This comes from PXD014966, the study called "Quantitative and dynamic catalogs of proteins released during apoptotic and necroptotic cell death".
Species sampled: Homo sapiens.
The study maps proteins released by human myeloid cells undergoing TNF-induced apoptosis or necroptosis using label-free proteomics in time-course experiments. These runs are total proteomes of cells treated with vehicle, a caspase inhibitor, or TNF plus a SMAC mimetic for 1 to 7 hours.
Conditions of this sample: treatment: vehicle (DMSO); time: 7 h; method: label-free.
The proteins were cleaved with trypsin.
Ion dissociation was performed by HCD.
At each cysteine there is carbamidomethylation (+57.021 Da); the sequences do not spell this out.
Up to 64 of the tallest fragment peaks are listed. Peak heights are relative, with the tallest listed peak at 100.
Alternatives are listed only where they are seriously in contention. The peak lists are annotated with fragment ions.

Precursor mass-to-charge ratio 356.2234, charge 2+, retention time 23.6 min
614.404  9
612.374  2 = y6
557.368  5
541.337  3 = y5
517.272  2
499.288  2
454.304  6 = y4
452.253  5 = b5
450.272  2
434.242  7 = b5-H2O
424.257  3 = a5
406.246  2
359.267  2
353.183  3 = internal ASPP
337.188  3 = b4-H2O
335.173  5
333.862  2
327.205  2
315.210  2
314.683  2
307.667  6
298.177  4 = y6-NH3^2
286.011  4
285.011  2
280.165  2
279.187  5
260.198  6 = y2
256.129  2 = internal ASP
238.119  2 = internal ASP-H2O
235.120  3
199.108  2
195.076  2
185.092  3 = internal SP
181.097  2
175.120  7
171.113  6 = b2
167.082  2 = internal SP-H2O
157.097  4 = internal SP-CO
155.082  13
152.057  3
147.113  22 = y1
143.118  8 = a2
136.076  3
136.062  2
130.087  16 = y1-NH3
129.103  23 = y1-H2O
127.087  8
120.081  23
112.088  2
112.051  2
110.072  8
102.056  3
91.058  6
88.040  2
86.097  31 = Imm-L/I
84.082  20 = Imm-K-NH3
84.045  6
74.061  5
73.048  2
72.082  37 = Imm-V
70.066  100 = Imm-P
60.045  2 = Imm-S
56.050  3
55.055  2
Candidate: VASPPIK (0.80)
Measured neutral mass: 710.432 Da